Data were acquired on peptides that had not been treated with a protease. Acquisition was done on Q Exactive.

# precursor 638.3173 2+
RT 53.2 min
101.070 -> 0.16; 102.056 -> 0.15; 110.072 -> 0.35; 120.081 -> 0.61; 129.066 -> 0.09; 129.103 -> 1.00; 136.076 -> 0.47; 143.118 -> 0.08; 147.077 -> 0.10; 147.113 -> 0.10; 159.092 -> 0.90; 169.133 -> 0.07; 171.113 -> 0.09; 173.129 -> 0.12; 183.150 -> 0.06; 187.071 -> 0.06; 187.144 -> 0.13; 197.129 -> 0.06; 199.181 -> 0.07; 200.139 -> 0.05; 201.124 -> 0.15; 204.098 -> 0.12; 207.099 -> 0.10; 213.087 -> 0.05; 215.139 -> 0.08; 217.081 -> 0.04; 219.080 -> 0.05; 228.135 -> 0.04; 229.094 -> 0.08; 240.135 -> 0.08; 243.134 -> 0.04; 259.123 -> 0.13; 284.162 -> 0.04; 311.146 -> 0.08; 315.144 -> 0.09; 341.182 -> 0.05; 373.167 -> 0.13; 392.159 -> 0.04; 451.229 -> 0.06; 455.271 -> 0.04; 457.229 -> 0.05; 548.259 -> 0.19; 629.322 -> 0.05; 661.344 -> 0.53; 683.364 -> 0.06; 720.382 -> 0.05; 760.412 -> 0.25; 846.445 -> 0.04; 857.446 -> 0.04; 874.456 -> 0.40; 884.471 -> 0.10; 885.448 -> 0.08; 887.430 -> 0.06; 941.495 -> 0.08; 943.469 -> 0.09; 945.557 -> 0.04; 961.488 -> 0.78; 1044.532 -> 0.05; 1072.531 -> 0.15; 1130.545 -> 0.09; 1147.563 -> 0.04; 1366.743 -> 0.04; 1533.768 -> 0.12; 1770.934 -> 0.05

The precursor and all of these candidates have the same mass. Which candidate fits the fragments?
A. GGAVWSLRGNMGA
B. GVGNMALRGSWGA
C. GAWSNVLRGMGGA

C
The number of matched b and y ions is 3 for A, 2 for B and 14 for C.

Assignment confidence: 99%
Marked peaks: y2 = 147.077 | y3 = 204.098 | y5 = 392.159 | y6 = 548.259 | y7 = 661.344 | y8 = 760.412 | y9 = 874.456 | y10 = 961.488 | y11 = 1147.563 | b2 = 129.066 | b3 = 315.144 | b8 = 884.471 | b9 = 941.495 | b10 = 1072.531 | y10-H2O = 943.469 | y11-NH3 = 1130.545 | a2 = 101.070 | a10 = 1044.532 | Imm-W = 159.092